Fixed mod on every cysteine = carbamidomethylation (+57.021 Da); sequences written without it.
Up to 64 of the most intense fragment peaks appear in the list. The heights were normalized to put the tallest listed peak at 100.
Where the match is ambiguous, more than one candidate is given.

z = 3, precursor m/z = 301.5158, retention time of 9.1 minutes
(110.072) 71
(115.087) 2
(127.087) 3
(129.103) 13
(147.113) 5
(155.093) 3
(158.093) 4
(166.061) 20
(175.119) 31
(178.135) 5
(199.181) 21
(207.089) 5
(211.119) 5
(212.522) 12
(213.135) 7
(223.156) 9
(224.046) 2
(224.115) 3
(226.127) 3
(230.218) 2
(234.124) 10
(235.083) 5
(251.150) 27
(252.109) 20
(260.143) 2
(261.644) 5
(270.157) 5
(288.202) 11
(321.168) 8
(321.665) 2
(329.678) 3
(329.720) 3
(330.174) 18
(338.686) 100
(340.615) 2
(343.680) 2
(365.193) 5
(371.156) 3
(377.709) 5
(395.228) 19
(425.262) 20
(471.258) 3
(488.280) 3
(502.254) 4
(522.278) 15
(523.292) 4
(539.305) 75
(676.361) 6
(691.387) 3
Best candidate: LLHNHLR (confidence 99%)
Modified residues: none
Theoretical neutral mass: 901.5246 Da
Error: +1.1 ppm
Matched intensity: 78%
Bonds covered: 6 of 6
Source protein: CLIP-associating protein 2 (CLASP2, O75122)
Residues: 874-880
Protein's organism: Homo sapiens
Neutral mass: 901.526 Da
Peak labels: H immonium at 110.072; y_1-NH3+ at 158.093; y_1+ at 175.119; a_2+ at 199.181; y_3++ at 213.135; internal LH-CO at 223.156; internal HN-CO at 224.115; y_5+++ at 226.127; internal LH at 251.150; internal HN at 252.109; y_4-NH3++ at 261.644; y_4++ at 270.157; y_2+ at 288.202; y_5-NH3++ at 330.174; y_5++ at 338.686; internal LHN at 365.193; y_6++ at 395.228; y_3+ at 425.262; internal LHNH at 502.254; y_4-NH3+ at 522.278; y_4+ at 539.305; y_5+ at 676.361

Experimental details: This sample is of Homo sapiens origin. Conditions of this sample: treatment: anti-DDX4 immunoprecipitation; extract: immunoprecipitate. Cleaved with trypsin. Fragmentation was carried out by HCD, with LTQ Orbitrap Elite as the instrument.